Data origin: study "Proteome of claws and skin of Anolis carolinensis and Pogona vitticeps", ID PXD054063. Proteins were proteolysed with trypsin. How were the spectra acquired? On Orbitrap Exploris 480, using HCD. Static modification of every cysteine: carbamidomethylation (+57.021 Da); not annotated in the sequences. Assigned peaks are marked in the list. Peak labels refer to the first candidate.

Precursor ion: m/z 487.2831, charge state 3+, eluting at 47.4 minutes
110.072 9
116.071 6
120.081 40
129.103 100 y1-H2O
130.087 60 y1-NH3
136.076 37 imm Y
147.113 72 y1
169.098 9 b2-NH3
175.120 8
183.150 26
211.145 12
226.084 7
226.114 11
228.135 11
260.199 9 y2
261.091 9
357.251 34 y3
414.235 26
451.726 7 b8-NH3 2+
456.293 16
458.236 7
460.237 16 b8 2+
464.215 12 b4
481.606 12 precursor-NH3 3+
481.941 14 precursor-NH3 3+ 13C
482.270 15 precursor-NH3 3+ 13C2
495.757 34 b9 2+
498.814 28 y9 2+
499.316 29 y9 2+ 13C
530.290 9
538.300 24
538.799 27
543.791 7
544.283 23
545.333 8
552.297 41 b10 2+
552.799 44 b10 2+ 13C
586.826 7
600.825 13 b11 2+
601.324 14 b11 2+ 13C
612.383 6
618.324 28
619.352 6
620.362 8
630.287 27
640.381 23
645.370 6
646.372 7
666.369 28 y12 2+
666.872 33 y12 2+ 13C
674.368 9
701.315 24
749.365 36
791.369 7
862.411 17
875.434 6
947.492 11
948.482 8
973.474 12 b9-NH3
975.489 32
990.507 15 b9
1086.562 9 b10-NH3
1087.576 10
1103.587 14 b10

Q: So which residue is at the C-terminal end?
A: Lysine, i.e. K.

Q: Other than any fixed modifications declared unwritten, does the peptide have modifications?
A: No.

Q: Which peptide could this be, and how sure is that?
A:
* KGYDLRADAIPIK 99%

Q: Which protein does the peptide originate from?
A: Nebulin isoform X1 (NEB, A0ABM5F1Q5, Pogona vitticeps), residues 2764 to 2776.

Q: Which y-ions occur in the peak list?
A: y1, y2, y3, y9 and y12.